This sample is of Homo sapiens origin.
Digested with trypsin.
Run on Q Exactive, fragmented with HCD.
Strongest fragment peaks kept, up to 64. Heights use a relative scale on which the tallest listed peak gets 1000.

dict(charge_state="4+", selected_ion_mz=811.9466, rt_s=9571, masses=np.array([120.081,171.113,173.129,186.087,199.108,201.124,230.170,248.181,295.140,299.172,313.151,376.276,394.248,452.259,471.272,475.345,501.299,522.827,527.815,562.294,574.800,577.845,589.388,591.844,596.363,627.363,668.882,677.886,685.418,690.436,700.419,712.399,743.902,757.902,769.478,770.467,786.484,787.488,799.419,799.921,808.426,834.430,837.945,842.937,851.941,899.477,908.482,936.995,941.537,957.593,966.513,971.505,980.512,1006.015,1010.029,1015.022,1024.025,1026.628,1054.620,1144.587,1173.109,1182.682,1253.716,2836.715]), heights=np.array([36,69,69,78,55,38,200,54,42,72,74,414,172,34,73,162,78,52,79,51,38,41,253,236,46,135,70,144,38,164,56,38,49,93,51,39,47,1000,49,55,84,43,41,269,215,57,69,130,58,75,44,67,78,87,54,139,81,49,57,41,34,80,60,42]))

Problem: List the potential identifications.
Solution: [+229.1629]-RDIAQQLQATC[+57.0215]TSLGSSIQGLPTNVK[+229.1629] - 0.99

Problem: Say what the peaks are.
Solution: 171.113 = int. LG | 173.129 = int. SL-CO | 186.087 = int. QG | 199.108 = int. PT | 201.124 = int. SL | 230.170 = whole tag | 295.140 = int. PTN-H2O | 299.172 = int. IQG | 313.151 = int. PTN | 376.276 = y1 | 394.248 = y5 2+ | 471.272 = b6 2+ | 475.345 = y2 | 501.299 = b2 | 527.815 = b7 2+ | 589.388 = y3 | 591.844 = b8 2+ | 627.363 = b9 2+ | 668.882 = b10-H2O 2+ | 677.886 = b10 2+ | 685.418 = b4 | 690.436 = y4 | 757.902 = b11 2+ | 769.478 = y5-H2O | 770.467 = y5-NH3 | 787.488 = y5 | 799.419 = b12-H2O 2+ | 799.921 = b12-H2O 2+ M+1 | 808.426 = b12 2+ | 842.937 = b13-H2O 2+ | 851.941 = b13 2+ | 899.477 = b14-H2O 2+ | 908.482 = b14 2+ | 936.995 = b15 2+ | 941.537 = b6 | 957.593 = y7 | 971.505 = b16-H2O 2+ | 980.512 = b16 2+ | 1015.022 = b17-H2O 2+ | 1024.025 = b17 2+ | 1026.628 = a7 | 1054.620 = b7 | 1173.109 = b20 2+ | 1182.682 = b8 | 1253.716 = b9

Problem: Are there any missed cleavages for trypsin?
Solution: No cut occurred after R1, so the count is 1.

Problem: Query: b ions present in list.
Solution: b2, b4, b6, b7, b8, b9, b10, b11, b12, b13, b14, b15, b16, b17 and b20.

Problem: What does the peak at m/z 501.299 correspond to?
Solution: At m/z 501.299 the ion is b2, which denotes the first 2 residues (RD), charge 1+.

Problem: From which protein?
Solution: Perilipin-3 (PLIN3, O60664), residues 331 to 356.